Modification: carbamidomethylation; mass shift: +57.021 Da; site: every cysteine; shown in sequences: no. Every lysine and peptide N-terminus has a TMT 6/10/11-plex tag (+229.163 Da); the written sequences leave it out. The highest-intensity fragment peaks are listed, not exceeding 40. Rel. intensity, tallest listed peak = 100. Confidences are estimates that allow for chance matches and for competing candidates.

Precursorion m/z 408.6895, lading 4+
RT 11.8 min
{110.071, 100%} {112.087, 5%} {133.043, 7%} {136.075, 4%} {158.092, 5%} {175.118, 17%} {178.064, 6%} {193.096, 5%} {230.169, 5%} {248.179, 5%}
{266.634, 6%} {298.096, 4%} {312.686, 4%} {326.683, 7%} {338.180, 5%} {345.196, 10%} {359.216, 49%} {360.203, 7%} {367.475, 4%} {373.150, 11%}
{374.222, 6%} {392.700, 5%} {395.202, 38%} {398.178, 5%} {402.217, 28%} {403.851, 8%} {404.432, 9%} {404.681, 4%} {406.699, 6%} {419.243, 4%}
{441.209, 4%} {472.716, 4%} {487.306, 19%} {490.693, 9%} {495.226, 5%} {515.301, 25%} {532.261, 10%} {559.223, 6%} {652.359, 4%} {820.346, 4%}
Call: DGIHCCQHGYR
P(correct): 99%
Other candidates: none
Modifications: only the fixed ones; Molecular formula: C64[13C]4H103N22[15N]O20S2; Theoretical neutral mass: 1630.7296 Da; Precursor error: -0.4 ppm; Share of listed intensity explained: 76%; Backbone bonds with an ion: 9 of 10; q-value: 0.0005; Residues whose order the peaks leave open: C6-Q7
Fragment ions: 110.071 imm. H; 112.087 imm. R-NH3; 133.043 imm. C(cam); 136.075 imm. Y; 158.092 y1-NH3; 175.118 y1; 230.169 intact tag; 266.634 y4^2; 298.096 int HC; 326.683 b4^2; 338.180 y2; 345.196 b1; 373.150 y8^3; 374.222 a2; 395.202 y3; 402.217 b2; 404.432 prec-NH3^4; 404.681 prec-NH3^4+i; 406.699 b5^2; 487.306 a3; 490.693 y7^2; 515.301 b3; 532.261 y4; 559.223 y8^2; 652.359 b4; 820.346 y6

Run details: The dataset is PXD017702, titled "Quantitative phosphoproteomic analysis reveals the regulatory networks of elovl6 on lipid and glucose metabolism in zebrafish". The sample was obtained from Danio rerio. Recorded for this sample: material: liver; extract: IMAC phosphopeptide enrichment; tmt mix: wild type and elovl6 knockout livers. Cleaved with trypsin. Spectra from Q Exactive Plus, fragmentation method HCD.